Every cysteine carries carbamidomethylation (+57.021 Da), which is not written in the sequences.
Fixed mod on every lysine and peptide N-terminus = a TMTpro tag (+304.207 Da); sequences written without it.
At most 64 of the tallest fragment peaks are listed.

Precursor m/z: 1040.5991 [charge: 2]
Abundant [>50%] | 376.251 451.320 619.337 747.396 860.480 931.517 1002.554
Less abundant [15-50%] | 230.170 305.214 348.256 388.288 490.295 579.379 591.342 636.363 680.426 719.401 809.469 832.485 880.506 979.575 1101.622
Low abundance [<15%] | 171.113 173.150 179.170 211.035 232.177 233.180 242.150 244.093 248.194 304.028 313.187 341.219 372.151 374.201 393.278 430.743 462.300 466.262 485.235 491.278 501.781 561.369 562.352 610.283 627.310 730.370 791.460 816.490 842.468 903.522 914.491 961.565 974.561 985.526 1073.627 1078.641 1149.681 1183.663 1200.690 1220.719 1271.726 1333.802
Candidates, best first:
  ANEQLAAVVAETQK	99%
Modified residues: only the fixed ones; Formula: C78[13C]14H156N20[15N]4O29; Calculated mass: 2079.1821 Da; Intensity explained: 85%; Bonds covered: 13 of 13; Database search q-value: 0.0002; Source protein: Arginase-1 (Arg1, P07824); Position in protein: 76-89; Organism: Rattus norvegicus; Order taken from the database: none
Annotated peaks: 171.113 is int AV | 242.150 is int QL | 244.093 is int NE | 305.214 is intact tag | 313.187 is int QLA | 341.219 is int AAVV | 348.256 is a1 | 372.151 is int NEQ | 376.251 is b1 | 451.320 is y1 | 462.300 is a2 | 485.235 is int NEQL | 490.295 is b2 | 561.369 is y2-H2O | 562.352 is y2-NH3 | 579.379 is y2 | 591.342 is a3 | 619.337 is b3 | 680.426 is y3 | 719.401 is a4 | 730.370 is b4-NH3 | 747.396 is b4 | 791.460 is y4-H2O | 809.469 is y4 | 832.485 is a5 | 842.468 is b5-H2O | 860.480 is b5 | 880.506 is y5 | 903.522 is a6 | 914.491 is b6-NH3 | 931.517 is b6 | 961.565 is y6-H2O | 974.561 is a7 | 979.575 is y6 | 985.526 is b7-NH3 | 1002.554 is b7 | 1073.627 is a8 | 1078.641 is y7 | 1101.622 is b8 | 1149.681 is y8 | 1183.663 is b9-NH3 | 1200.690 is b9 | 1220.719 is y9 | 1271.726 is b10 | 1333.802 is y10

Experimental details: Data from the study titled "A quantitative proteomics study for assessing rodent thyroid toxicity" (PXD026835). The sample comes from Rattus norvegicus. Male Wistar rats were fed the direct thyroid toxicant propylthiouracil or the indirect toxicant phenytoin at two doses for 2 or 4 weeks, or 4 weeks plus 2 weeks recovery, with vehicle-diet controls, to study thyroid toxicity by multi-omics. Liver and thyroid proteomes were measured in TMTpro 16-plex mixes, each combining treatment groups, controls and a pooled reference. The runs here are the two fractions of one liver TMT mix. Conditions of this sample: strain: Wistar (RjHan:WI), male; material: liver; fraction: 1. Digested with trypsin. The spectra come from Q Exactive HF, and fragmentation was by HCD.